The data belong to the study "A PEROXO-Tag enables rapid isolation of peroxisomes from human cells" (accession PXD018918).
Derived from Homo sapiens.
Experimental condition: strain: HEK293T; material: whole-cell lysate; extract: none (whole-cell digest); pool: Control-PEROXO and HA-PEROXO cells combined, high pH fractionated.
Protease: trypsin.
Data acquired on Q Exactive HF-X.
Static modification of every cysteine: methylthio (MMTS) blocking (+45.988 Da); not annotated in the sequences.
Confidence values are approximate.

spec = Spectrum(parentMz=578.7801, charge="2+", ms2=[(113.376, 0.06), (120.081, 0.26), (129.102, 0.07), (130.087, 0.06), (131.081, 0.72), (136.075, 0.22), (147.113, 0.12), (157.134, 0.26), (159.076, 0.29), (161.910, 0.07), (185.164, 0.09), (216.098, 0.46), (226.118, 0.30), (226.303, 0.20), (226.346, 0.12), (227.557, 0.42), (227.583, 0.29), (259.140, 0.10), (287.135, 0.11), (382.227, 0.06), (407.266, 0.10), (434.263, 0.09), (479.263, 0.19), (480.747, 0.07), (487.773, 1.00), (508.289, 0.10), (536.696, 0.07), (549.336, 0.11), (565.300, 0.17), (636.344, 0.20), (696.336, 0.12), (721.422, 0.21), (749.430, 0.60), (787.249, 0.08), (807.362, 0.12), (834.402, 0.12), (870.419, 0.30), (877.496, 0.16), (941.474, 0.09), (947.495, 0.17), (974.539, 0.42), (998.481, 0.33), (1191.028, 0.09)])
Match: SAGACTAAAFLK (prob. 99%)
Calculated mass: 1155.5417 Da
Matched intensity: 35%
Bond coverage: 7 of 11
From protein: Cytosol aminopeptidase (LAP3, P28838)
Location: 458-469
Observed mass: 1155.546 Da
Residues the ladder does not order: S1-A2, T6-A7, F10-L11
Peak assignments: 147.113 -> y1, 407.266 -> y3, 549.336 -> y5, 721.422 -> y7, 870.419 -> y8, 998.481 -> y10, 159.076 -> b2, 216.098 -> b3, 287.135 -> b4, 129.102 -> y1-H2O, 130.087 -> y1-NH3, 131.081 -> a2, 259.140 -> a4, 120.081 -> F immonium